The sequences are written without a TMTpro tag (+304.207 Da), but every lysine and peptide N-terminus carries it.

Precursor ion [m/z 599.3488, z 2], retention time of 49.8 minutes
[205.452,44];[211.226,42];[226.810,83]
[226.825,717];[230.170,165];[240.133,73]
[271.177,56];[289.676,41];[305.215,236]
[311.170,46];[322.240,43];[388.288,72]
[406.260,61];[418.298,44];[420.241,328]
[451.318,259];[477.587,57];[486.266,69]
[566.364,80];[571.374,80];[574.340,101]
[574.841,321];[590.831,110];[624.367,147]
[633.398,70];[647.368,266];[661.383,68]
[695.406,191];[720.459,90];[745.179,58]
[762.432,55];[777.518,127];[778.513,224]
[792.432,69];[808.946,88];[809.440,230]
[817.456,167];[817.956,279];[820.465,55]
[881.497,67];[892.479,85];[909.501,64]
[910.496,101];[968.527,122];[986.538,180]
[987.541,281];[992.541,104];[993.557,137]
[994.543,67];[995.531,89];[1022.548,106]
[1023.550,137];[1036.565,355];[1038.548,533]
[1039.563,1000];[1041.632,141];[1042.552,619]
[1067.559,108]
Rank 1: TFAANTIR - 0.90
Molecular formula: C47[13C]7H89N13[15N]2O15
Calculated monoisotopic mass: 1196.6838 Da
Mass error: -0.6 ppm
Share of listed intensity explained: 15%
Assignments:
[205.452,44] = ?;[211.226,42] = ?;[226.810,83] = ?
[226.825,717] = ?;[230.170,165] = ?;[240.133,73] = ?
[271.177,56] = y2-NH3;[289.676,41] = ?;[305.215,236] = tag ion
[311.170,46] = ?;[322.240,43] = ?;[388.288,72] = ?
[406.260,61] = b1;[418.298,44] = ?;[420.241,328] = ?
[451.318,259] = ?;[477.587,57] = ?;[486.266,69] = y4-NH3
[566.364,80] = ?;[571.374,80] = ?;[574.340,101] = y5
[574.841,321] = ?;[590.831,110] = precursor-NH3(2+);[624.367,147] = b3
[633.398,70] = ?;[647.368,266] = ?;[661.383,68] = ?
[695.406,191] = b4;[720.459,90] = ?;[745.179,58] = ?
[762.432,55] = ?;[777.518,127] = ?;[778.513,224] = ?
[792.432,69] = y7;[808.946,88] = ?;[809.440,230] = b5
[817.456,167] = ?;[817.956,279] = ?;[820.465,55] = ?
[881.497,67] = ?;[892.479,85] = b6-H2O;[909.501,64] = ?
[910.496,101] = b6;[968.527,122] = ?;[986.538,180] = ?
[987.541,281] = ?;[992.541,104] = ?;[993.557,137] = ?
[994.543,67] = ?;[995.531,89] = ?;[1022.548,106] = ?
[1023.550,137] = ?;[1036.565,355] = ?;[1038.548,533] = ?
[1039.563,1000] = ?;[1041.632,141] = ?;[1042.552,619] = ?
[1067.559,108] = ?

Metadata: For digestion, trypsin was used. Spectra from Orbitrap Fusion Lumos.